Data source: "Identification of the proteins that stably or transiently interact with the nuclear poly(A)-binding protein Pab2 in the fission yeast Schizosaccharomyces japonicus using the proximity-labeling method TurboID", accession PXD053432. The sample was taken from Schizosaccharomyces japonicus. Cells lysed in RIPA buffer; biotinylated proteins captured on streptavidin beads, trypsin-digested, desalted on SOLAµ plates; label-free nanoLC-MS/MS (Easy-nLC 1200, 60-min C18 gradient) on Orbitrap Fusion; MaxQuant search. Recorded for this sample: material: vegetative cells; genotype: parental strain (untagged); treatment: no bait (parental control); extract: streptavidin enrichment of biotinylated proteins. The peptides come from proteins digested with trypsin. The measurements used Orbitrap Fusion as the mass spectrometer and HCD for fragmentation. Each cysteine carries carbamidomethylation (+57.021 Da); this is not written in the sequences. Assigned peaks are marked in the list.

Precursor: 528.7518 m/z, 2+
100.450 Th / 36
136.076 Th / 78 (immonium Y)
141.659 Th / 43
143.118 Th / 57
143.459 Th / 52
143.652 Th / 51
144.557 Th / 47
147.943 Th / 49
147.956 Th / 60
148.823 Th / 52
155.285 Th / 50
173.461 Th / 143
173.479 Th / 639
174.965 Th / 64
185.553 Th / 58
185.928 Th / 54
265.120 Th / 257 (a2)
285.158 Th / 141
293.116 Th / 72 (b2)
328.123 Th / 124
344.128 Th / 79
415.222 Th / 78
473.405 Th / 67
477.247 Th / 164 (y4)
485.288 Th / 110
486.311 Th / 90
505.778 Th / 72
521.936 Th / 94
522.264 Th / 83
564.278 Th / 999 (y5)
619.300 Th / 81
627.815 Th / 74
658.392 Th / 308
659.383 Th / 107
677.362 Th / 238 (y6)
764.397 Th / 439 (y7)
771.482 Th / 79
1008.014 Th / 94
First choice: EYSISSSQR, near certain
Modifications: none; Chemical formula: C43H69N13O18; Explained intensity: 42%; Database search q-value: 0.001; Protein's organism: Schizosaccharomyces japonicus; Neutral mass: 1055.489 Da